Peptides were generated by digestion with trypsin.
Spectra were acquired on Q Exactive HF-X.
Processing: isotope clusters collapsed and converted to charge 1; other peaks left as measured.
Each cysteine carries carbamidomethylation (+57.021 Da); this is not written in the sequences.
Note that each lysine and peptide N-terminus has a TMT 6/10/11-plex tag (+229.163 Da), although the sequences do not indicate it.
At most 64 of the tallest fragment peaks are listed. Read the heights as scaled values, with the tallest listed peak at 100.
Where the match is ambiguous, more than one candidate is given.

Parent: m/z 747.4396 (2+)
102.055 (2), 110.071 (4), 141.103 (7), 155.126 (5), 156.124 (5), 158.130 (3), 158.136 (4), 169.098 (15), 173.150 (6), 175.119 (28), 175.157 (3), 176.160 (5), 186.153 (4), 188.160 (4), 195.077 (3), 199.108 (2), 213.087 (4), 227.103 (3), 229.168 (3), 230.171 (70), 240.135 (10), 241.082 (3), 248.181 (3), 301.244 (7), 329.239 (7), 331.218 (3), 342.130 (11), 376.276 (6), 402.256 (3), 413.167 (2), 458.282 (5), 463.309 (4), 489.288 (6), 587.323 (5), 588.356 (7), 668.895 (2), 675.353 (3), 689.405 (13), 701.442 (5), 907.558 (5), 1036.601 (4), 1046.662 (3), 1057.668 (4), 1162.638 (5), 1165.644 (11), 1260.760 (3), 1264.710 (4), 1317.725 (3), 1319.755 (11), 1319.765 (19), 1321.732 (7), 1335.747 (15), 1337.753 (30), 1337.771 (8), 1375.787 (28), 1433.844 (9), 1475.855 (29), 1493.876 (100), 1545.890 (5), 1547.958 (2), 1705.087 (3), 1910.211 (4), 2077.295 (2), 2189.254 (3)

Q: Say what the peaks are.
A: 102.055 E immonium, 175.119 y1, 230.171 cleaved tag, 301.244 a1, 329.239 b1, 458.282 b2, 587.323 b3, 907.558 y5, 1036.601 y6, 1057.668 b5, 1165.644 y7, 1319.765 b7, 1493.876 precursor

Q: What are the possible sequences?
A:
* VEELKFDR (prob. 98%)